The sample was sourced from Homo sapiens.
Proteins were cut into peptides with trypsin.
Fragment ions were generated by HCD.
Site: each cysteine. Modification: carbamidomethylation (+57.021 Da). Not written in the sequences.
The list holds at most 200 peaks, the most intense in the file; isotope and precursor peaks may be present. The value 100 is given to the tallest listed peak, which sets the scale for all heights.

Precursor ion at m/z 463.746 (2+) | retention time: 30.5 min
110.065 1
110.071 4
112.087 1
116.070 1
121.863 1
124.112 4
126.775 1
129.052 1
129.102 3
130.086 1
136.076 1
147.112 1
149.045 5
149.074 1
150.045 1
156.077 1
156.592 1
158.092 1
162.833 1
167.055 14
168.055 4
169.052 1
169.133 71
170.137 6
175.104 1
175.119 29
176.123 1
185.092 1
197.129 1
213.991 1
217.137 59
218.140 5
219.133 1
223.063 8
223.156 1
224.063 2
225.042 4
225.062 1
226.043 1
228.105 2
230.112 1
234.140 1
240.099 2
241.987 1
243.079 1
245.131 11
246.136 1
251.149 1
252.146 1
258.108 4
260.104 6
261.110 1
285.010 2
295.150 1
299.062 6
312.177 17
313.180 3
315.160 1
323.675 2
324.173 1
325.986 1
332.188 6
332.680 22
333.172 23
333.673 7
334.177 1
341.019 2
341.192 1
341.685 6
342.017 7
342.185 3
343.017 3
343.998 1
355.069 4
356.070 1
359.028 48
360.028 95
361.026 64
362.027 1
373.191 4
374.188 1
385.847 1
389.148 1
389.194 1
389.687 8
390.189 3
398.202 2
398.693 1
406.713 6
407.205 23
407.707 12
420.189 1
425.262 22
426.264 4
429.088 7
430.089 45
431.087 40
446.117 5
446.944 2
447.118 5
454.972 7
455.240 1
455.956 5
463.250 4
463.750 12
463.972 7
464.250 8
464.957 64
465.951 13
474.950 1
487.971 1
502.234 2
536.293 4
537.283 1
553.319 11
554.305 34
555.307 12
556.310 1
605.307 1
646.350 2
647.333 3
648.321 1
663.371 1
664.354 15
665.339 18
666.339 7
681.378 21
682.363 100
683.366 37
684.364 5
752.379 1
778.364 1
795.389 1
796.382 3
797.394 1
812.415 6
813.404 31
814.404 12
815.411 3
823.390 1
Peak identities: 175.119: y1 | 312.177: y2 | 425.262: y3 | 554.305: y4 | 682.363: y5 | 341.685: y5++ | 813.404: y6 | 407.205: y6++ | 245.131: b2 | 373.191: b3 | 502.234: b4 | 752.379: b6 | 158.092: y1-NH3 | 295.150: y2-NH3 | 536.293: y4-H2O | 537.283: y4-NH3 | 665.339: y5-NH3 | 333.172: y5-NH3++ | 796.382: y6-NH3 | 398.693: y6-NH3++ | 217.137: a2 | 463.750: precursor++ | 389.148: int(MQQ[+0.9840]) | 110.071: imm. H | 112.087: imm. R-NH3 | 176.123: y1 iso1 | 218.140: a2 iso1 | 246.136: b2 iso1 | 313.180: y2 iso1 | 333.673: y5-NH3++ iso1 | 334.177: y5-NH3++ iso2 | 342.185: y5++ iso1 | 407.707: y6++ iso1 | 426.264: y3 iso1 | 464.250: precursor++ iso1 | 555.307: y4 iso1 | 556.310: y4 iso2 | 666.339: y5-NH3 iso1 | 683.366: y5 iso1 | 684.364: y5 iso2 | 814.404: y6 iso1 | 815.411: y6 iso2
Peptide call: LMQQ[+0.9840]LHR - very high
Modified residues: deamidation on Q4
Share of listed intensity explained: 42%
Cleavages seen: 6 of 6
Protein match: Mucin-20 (MUC20, Q8N307)
Residues: 684-690
Organism: Homo sapiens
Neutral mass: 925.477 Da
Order taken from the database: none